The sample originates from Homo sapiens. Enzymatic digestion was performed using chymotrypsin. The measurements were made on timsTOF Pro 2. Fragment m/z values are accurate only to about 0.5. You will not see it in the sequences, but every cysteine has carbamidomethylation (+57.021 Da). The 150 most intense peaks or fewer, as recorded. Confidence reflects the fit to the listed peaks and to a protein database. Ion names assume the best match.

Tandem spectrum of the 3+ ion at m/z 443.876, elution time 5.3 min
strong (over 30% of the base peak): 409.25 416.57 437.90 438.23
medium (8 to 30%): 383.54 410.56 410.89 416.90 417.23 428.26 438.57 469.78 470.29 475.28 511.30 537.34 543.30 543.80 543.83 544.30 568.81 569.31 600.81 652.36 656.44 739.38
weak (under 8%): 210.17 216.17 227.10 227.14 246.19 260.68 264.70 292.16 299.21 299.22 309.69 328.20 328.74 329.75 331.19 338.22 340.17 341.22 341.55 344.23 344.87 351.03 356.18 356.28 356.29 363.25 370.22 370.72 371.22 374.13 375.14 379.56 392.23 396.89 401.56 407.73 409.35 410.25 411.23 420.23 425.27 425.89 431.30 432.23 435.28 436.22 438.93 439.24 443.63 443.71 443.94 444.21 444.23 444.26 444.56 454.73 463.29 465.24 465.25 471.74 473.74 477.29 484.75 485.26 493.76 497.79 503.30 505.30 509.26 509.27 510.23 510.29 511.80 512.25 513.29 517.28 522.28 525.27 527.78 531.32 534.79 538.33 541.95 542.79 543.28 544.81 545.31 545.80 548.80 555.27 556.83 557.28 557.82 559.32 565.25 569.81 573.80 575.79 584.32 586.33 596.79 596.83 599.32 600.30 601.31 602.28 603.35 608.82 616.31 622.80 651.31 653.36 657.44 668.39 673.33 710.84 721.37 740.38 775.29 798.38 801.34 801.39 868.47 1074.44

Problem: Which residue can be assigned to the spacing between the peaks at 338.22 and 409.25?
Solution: The two peaks differ by 71.03; this matches alanine (A), residue mass 71.04.

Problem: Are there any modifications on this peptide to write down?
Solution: Yes, the following: oxidation on M3.

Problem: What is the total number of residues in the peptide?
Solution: Length: 11 residues.

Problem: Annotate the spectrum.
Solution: 338.22 y2, 409.25 y3, 537.34 y4, 652.36 y5, 739.38 y6, 469.78 y8++, 543.30 y9++, 600.81 y10++, 383.54 b10+++, 437.90 precursor-H2O+++, 538.33 y4 iso1, 653.36 y5 iso1, 740.38 y6 iso1

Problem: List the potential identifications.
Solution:
#1 EDM[Oxidation]AKSDKARY, 99%

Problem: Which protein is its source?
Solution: High mobility group protein B2 (HMGB2, P26583), residues 61 to 71.